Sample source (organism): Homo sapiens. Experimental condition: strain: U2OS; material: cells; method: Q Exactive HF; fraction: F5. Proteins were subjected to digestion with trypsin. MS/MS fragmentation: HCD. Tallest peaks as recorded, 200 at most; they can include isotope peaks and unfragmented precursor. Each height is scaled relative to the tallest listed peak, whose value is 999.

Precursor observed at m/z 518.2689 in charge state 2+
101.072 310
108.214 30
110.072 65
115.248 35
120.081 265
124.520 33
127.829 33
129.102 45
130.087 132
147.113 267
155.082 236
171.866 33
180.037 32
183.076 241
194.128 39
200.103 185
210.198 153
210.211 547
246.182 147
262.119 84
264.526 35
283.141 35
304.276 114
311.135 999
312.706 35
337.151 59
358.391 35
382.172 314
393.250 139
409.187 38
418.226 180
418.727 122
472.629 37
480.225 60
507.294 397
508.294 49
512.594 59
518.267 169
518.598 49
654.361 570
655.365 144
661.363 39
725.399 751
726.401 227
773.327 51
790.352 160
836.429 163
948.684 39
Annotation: y1 +K = 147.113 | y2 +V = 246.182 | y3 +F = 393.250 | y4 +N = 507.294 | y5 +F = 654.361 | y6 +A = 725.399 | b2 +[-17.0265]-QA = 183.076 | b3 +Q = 311.135 | b4 +A = 382.172 | b7 +FNF = 790.352 | y1-H2O = 129.102 | y1-NH3 = 130.087 | y7-NH3 = 836.429 | b7-NH3 = 773.327 | a2 = 155.082 | a3 = 283.141 | parent^2 = 518.267 | internal AQ = 200.103 | internal FN = 262.119 | internal FNF = 409.187 | internal AFNF = 480.225 | Q immonium = 101.072 | F immonium = 120.081 | y4 M+1 = 508.294 | y5 M+1 = 655.365 | y6 M+1 = 726.401
Suggested sequence: [-17.0265]-QAQAFNFVK
Probability: 0.99
Also possible: none
Elemental formula: C49H70N12O13; Monoisotopic mass: 1034.5185 Da; Precursor error: +4.6 ppm; Cleavages seen: 7 of 8; From protein: DNA-directed primase/polymerase protein (PRIMPOL, Q96LW4); Organism: Homo sapiens; Neutral mass: 1034.523 Da; Order not fixed by the main ion series: Q1-A2